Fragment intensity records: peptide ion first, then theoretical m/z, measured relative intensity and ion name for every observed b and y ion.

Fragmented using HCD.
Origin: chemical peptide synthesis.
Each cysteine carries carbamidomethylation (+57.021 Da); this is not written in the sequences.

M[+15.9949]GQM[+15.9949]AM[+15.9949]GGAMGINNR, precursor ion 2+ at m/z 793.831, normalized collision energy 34
- 175.119	89 <y1>
- 205.064	14 <b2>
- 289.162	29 <y2>
- 333.123	94 <b3>
- 403.205	96 <y3>
- 516.289	29 <y4>
- 573.310	100 <y5>
- 704.351	21 <y6>
- 775.388	25 <y7>
- 832.409	22 <y8>
- 889.431	88 <y9>
- 1036.466	36 <y10>
- 1107.503	41 <y11>

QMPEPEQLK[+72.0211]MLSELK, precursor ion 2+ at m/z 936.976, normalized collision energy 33
- 147.113	26 <y1>
- 260.106	24 <b2>
- 260.197	25 <y2>
- 389.239	7 <y3>
- 476.271	28 <y4>
- 589.356	16 <y5>
- 694.379	63 <y11²⁺>
- 712.297	4 <b6>
- 720.396	36 <y6>
- 807.426	20 <y13²⁺>
- 920.512	34 <y7>
- 953.440	6 <b8>
- 1033.596	29 <y8>
- 1161.655	26 <y9>
- 1290.697	14 <y10>
- 1387.750	100 <y11>
- 1516.793	11 <y12>
- 1613.845	50 <y13>

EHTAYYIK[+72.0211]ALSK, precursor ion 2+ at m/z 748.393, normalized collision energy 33
- 147.113	15 <y1>
- 234.145	29 <y2>
- 267.109	100 <b2>
- 347.229	12 <y3>
- 368.156	18 <b3>
- 418.266	26 <y4>
- 439.194	9 <b4>
- 602.257	9 <b5>
- 618.382	23 <y5>
- 683.872	6 <y11²⁺>
- 731.466	14 <y6>
- 765.320	12 <b6>
- 878.404	10 <b7>
- 894.529	27 <y7>
- 1057.593	30 <y8>
- 1078.520	5 <b8>
- 1128.630	27 <y9>
- 1149.557	9 <b9>
- 1229.678	37 <y10>

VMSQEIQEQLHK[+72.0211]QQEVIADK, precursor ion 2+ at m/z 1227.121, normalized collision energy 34
- 147.113	51 <y1>
- 231.116	29 <b2>
- 262.140	50 <y2>
- 333.177	100 <y3>
- 446.261	80 <y4>
- 545.329	50 <y5>
- 575.249	40 <b5>
- 802.430	14 <y7>
- 930.489	19 <y8>
- 1130.605	34 <y9>
- 1267.664	38 <y10>
- 1380.748	20 <y11>
- 1637.849	20 <y13>

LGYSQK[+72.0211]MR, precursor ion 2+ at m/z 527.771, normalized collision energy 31
- 171.113	52 <b2>
- 175.119	48 <y1>
- 306.159	21 <y2>
- 317.671	4 <y4²⁺>
- 334.176	6 <b3>
- 361.187	3 <y5²⁺>
- 421.208	5 <b4>
- 442.718	12 <y6²⁺>
- 506.276	18 <y3>
- 634.334	34 <y4>
- 721.366	100 <y5>
- 884.429	35 <y6>
- 941.451	84 <y7>